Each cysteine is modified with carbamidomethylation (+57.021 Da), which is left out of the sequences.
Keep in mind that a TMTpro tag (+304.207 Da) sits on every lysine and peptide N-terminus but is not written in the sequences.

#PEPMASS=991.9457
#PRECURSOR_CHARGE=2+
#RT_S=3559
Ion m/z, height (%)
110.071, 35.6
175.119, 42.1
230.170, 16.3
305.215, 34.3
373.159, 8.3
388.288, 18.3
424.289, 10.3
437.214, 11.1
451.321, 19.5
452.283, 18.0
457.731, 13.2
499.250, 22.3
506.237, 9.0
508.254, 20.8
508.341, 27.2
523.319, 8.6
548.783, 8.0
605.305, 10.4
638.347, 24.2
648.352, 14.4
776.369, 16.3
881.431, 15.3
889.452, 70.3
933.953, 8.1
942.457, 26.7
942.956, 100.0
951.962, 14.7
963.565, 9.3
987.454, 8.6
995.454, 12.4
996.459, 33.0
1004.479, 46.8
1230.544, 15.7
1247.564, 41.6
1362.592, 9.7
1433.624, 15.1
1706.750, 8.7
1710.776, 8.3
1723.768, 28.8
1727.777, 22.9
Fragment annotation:
942.956 → prec-98(2+)
889.452 → y8-98
1004.479 → y9-98
175.119 → y1
1247.564 → y11-98
305.215 → tag ion
996.459 → b6
638.347 → b3
452.283 → b1
776.369 → y7-98
881.431 → b5
1433.624 → y13-98
437.214 → y3
605.305 → y5-98
424.289 → a1
1362.592 → y12-98
506.237 → y4-98
523.319 → b2
Call: FADQDDIGNVS(ph)FDR (prob. 99%)
Modified residues: phosphorylation on S11
Chemical formula: C76[13C]7H125N20[15N]2O32P
Bonds covered: 7 of 13
Protein: Serine/threonine-protein phosphatase 6 regulatory subunit 3 (PPP6R3, Q5H9R7)
Protein positions: 569-582
Stretches of unproven order: Q4-D5, I7-S11, F12-D13

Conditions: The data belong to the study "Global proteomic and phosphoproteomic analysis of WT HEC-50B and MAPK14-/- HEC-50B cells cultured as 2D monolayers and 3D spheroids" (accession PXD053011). This one is from Homo sapiens. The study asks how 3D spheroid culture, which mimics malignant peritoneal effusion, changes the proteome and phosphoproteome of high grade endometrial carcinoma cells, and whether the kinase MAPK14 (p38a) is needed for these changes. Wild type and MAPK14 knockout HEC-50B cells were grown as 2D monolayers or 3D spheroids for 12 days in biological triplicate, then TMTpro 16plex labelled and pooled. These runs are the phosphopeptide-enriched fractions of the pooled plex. The sample: strain: HEC-50B; material: cells; time: 12 days culture; extract: phosphopeptides (Fe-NTA enrichment); mixed conditions: wild type and MAPK14 knockout, 2D monolayer and 3D spheroid; fraction: 4. The protein sample was treated with trypsin for digestion. The measurements used Orbitrap Exploris 480 as the mass spectrometer and HCD for fragmentation.